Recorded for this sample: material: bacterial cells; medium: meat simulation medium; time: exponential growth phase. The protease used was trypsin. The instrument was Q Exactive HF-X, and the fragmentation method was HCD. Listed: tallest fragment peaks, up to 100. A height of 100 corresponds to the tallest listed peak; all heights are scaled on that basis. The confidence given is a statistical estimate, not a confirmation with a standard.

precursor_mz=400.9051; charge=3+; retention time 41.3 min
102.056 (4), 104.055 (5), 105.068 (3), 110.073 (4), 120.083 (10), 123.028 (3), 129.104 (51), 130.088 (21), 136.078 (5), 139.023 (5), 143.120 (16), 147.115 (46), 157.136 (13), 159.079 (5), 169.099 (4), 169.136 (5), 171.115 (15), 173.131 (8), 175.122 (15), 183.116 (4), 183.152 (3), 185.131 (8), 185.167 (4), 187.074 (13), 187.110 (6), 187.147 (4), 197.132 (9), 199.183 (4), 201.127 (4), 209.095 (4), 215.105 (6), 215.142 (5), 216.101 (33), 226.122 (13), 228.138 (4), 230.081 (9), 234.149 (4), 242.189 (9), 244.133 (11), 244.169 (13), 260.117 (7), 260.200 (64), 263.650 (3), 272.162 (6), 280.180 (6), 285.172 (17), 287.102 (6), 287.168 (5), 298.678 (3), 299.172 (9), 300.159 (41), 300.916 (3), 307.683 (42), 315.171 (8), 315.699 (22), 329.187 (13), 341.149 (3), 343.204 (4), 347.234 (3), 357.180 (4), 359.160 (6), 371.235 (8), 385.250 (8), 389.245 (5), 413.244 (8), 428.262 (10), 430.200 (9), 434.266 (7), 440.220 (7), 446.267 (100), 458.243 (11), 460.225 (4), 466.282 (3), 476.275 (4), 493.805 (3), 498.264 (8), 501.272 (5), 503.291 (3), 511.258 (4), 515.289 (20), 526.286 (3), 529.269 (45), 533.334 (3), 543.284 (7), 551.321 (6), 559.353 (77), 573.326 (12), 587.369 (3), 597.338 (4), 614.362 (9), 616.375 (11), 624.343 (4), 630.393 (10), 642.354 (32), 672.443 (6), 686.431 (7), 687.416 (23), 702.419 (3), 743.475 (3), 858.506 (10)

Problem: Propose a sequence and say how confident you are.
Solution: VDKDAIIGEIK [0.99]

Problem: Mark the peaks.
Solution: E immonium 102.056, y1-H2O 129.104, y1-NH3 130.088, y1 147.115, a2 187.110, b2 215.105, y2-H2O 242.189, y2 260.200, y5 2+ 280.180, int(DAI) 300.159, int(KDA) 315.171, b3 343.204, int(DKD) 359.160, y3-H2O 371.235, y3 389.245, int(DAII) 413.244, int(DKDA) 430.200, b4-H2O 440.220, y4 446.267, y9 2+ 493.805, a5 501.272, b5-H2O 511.258, b5 529.269, y10 2+ 551.321, y5 559.353, a6 614.362, b6-H2O 624.343, b6 642.354, y6 672.443, y7 743.475, y8 858.506

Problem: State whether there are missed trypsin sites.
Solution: Missed sites: 1, after K3.